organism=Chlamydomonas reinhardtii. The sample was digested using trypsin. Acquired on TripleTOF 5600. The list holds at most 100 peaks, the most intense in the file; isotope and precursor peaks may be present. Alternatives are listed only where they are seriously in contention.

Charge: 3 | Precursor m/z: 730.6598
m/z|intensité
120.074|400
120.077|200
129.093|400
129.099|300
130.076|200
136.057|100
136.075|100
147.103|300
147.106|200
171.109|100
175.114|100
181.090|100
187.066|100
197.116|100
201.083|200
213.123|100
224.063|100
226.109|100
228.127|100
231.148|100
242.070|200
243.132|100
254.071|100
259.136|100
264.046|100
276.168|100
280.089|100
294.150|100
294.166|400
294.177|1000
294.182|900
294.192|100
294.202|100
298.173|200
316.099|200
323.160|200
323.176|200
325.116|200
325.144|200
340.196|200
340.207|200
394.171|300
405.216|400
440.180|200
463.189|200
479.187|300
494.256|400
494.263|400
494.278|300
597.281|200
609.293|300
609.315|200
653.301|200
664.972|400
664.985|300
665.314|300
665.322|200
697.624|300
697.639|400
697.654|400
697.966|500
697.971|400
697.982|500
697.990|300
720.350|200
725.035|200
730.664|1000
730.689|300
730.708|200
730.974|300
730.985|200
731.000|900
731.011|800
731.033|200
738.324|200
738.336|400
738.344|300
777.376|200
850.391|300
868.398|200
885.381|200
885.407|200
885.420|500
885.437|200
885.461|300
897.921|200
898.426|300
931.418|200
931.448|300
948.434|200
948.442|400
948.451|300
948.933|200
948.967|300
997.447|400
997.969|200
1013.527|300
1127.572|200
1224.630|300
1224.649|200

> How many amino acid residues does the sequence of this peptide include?
Length: 21 residues.

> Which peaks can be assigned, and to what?
294.18 = y2 +FK | 494.26 = y4 +AE | 609.29 = y5 +D | 738.34 = y6 +E | 885.41 = y7 +F | 720.35 = y13^2 | 777.38 = y15^2 +GG | 697.64 = y20^3 | 298.17 = b3 +VPT | 405.22 = y3-18 | 897.92 = y18-98^2 | 948.43 = y19-98^2 | 653.30 = b8-98 | 868.40 = b11-98 | 697.97 = y20^3+i | 898.43 = y18-98^2+i | 948.93 = y19-98^2+i

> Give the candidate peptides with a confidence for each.
VPTGS(ph)DGGAGSPNKFEDAEFK (prob. 0.85) or VPT(ph)GSDGGAGSPNKFEDAEFK (prob. 0.10)
The site of the modification is ambiguous.